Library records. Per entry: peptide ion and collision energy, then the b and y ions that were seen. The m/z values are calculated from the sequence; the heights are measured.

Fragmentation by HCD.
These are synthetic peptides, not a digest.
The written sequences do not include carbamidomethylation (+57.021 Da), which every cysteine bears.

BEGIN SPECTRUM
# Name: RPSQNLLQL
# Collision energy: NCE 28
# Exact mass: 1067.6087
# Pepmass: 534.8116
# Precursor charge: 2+
Product m/z, INTENSITY, Ion
809.4628, 999, b7
696.3787, 672, b6
132.1019, 503, y1
469.2643, 414, b8²⁺
348.6930, 362, b6²⁺
937.5214, 290, b8
583.2947, 277, b5
260.1605, 230, y2
405.2350, 219, b7²⁺
END SPECTRUM

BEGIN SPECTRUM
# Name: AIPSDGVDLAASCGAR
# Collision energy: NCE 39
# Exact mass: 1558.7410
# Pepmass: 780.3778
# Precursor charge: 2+
Product m/z, INTENSITY, Ion
805.3985, 999, y8
920.4254, 817, y9
692.3145, 635, y7
1076.5153, 507, y11
175.1190, 446, y1
621.2773, 372, y6
1278.5743, 354, y13
1191.5422, 234, y12
550.2402, 214, y5
1375.6271, 133, y14
1019.4938, 121, y10
185.1284, 101, b2
303.1775, 93, y3
463.2082, 89, y4
END SPECTRUM

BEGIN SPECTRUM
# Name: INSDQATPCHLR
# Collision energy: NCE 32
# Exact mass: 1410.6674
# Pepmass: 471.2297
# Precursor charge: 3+
Product m/z, INTENSITY, Ion
682.3453, 999, y5
341.6763, 319, y5²⁺
783.3930, 311, y6
854.4301, 248, y7
175.1190, 232, y1
585.2926, 149, y4
228.1343, 127, b2
425.2619, 121, y3
649.7990, 61, y11²⁺
982.4887, 54, y8
392.2001, 52, y6²⁺
592.7775, 51, y10²⁺
1097.5156, 49, y9
549.2615, 49, y9²⁺
288.2030, 49, y2
430.1932, 41, b4
558.2518, 34, b5
END SPECTRUM

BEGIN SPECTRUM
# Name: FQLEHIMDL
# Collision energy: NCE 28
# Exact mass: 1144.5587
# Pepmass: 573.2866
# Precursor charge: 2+
Product m/z, INTENSITY, Ion
132.1019, 999, y1
870.4390, 274, y7
276.1343, 194, b2
247.1288, 182, y2
1014.4713, 126, b8
768.4039, 119, b6
655.3198, 106, b5
507.7393, 101, b8²⁺
899.4444, 90, b7
628.3123, 77, y5
378.1693, 45, y3
389.2183, 42, b3
END SPECTRUM

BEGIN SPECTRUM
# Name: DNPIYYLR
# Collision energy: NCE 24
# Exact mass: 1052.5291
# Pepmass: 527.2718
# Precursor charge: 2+
Product m/z, INTENSITY, Ion
412.7369, 999, y6²⁺
614.3297, 288, y4
824.4665, 288, y6
230.0771, 152, b2
451.2664, 80, y3
727.4138, 65, y5
327.1299, 41, b3
440.2140, 27, b4
288.2030, 19, y2
175.1190, 15, y1
469.7584, 10, y7²⁺
603.2773, 6, b5
766.3406, 2, b6
364.2105, 1, y5²⁺
307.6685, 1, y4²⁺
END SPECTRUM

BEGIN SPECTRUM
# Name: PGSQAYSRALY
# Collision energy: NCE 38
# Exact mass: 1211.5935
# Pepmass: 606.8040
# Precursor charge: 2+
Product m/z, INTENSITY, Ion
1115.5480, 999, y10
843.4359, 933, y7
772.3988, 605, y6
155.0815, 555, b2
182.0812, 513, y1
1058.5265, 434, y9
609.3355, 344, y5
242.1135, 342, b3
971.4945, 288, y8
424.2065, 156, b8²⁺
370.1721, 144, b4
459.7250, 108, b9²⁺
441.2092, 99, b5
522.3035, 79, y4
918.4428, 60, b9
516.2671, 46, b10²⁺
847.4057, 35, b8
295.1652, 33, y2
END SPECTRUM

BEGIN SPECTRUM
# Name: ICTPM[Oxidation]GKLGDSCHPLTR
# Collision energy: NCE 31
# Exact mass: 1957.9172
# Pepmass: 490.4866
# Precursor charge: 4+
Product m/z, INTENSITY, Ion
528.9255, 999, y14³⁺
486.3035, 839, y4
562.6081, 470, y15³⁺
792.8847, 445, y14²⁺
670.8406, 238, y12²⁺
578.2824, 223, y10²⁺
615.9517, 218, y16³⁺
435.7162, 215, y7²⁺
274.1220, 192, b2
521.7404, 149, y9²⁺
243.6554, 148, y4²⁺
623.3624, 132, y5
496.5746, 105, y13³⁺
175.1190, 99, y1
744.3583, 91, y13²⁺
312.1848, 75, y5²⁺
870.4250, 72, y7
1042.4735, 70, y9
783.3930, 58, y6
1155.5575, 55, y10
389.2507, 54, y3
472.2224, 52, b4
276.1666, 46, y2
642.3299, 46, y11²⁺
375.1697, 32, b3
392.2001, 32, y6²⁺
447.5628, 31, y12³⁺
1340.6740, 29, y12
493.2296, 17, y8²⁺
END SPECTRUM

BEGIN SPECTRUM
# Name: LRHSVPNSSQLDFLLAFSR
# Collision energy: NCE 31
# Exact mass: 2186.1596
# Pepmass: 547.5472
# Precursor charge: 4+
Product m/z, INTENSITY, Ion
593.3406, 999, y5
593.3518, 999, b5
667.8442, 699, b12²⁺
480.2565, 677, y4
741.3784, 440, b13²⁺
409.2194, 296, y3
797.9149, 196, y14²⁺
797.9205, 196, b14²⁺
553.7887, 169, b10²⁺
706.4246, 122, y6
175.1190, 112, y1
610.3307, 104, b11²⁺
853.4930, 71, y7
891.4796, 57, b8
692.3670, 56, y12²⁺
262.1510, 55, y2
978.5115, 46, b9
854.4625, 43, b15²⁺
968.5200, 40, y8
402.7274, 35, b7²⁺
494.2834, 33, b4
297.1739, 31, y5²⁺
297.1795, 31, b5²⁺
446.2434, 31, b8²⁺
489.7594, 28, b9²⁺
532.2827, 26, b14³⁺
642.6793, 23, b17³⁺
1334.6812, 21, b12
270.1924, 18, b2
END SPECTRUM

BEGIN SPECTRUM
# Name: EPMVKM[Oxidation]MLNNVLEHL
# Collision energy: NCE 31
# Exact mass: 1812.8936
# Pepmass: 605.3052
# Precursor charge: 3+
Product m/z, INTENSITY, Ion
511.2875, 999, y4
269.1608, 970, y2
132.1019, 460, y1
724.3988, 387, y6
398.2034, 368, y3
679.3520, 323, y11²⁺
610.3559, 314, y5
838.4418, 275, y7
794.4064, 205, y13²⁺
545.7583, 103, b9²⁺
728.8862, 98, y12²⁺
951.5258, 70, y8
END SPECTRUM

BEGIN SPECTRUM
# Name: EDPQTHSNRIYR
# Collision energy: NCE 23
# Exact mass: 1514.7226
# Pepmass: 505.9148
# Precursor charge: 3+
Product m/z, INTENSITY, Ion
636.3338, 999, y10²⁺
523.7781, 256, y8²⁺
245.0768, 170, b2
473.2543, 147, y7²⁺
587.8074, 109, y9²⁺
404.7249, 84, y6²⁺
693.8473, 46, y11²⁺
361.2088, 14, y5²⁺
175.1190, 9, y1
571.2358, 8, b5
671.3127, 6, b11²⁺
470.1881, 5, b4
END SPECTRUM

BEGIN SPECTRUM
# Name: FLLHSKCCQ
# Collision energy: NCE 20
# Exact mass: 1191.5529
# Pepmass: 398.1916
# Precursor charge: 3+
Product m/z, INTENSITY, Ion
523.2495, 999, y8²⁺
466.7075, 911, y7²⁺
523.7491, 472, b8²⁺
410.1654, 370, y6²⁺
682.2647, 204, y5
261.1598, 160, b2
147.0764, 89, y1
256.1550, 58, b4²⁺
819.3236, 37, y6
595.2327, 36, y4
END SPECTRUM

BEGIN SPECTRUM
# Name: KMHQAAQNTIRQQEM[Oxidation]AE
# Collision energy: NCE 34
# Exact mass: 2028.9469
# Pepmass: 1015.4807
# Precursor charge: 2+
Product m/z, INTENSITY, Ion
832.9179, 999, b14²⁺
885.9130, 993, y15²⁺
596.2973, 794, b5
397.2016, 755, b3
906.4356, 672, b15²⁺
525.2602, 639, b4
768.3966, 599, b13²⁺
907.3938, 577, y7
941.9542, 488, b16²⁺
667.3344, 403, b6
1123.5677, 378, b10
1505.7013, 361, y13
795.3930, 260, b7
366.1329, 192, y3
END SPECTRUM

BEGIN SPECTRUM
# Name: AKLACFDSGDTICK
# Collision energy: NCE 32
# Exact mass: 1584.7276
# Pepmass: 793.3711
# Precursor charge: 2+
Product m/z, INTENSITY, Ion
307.1435, 999, y2
1273.5188, 659, y11
200.1394, 599, b2
1202.4817, 481, y10
313.2234, 437, b3
1386.6028, 403, y12
780.3557, 374, y7
1042.4509, 340, y9
521.2752, 338, y4
895.3826, 308, y8
384.2605, 180, b4
693.3236, 153, y6
1166.5146, 153, b11
420.2275, 152, y3
147.1128, 143, y1
1279.5988, 140, b12
1065.4669, 130, b10
757.8525, 130, y13²⁺
806.3865, 102, b7
691.3596, 88, b6
544.2912, 76, b5
636.3021, 70, y5
601.7444, 51, y10²⁺
583.7610, 32, b11²⁺
1439.6294, 27, b13
533.2371, 23, b10²⁺
693.8051, 21, y12²⁺
893.4186, 20, b8
END SPECTRUM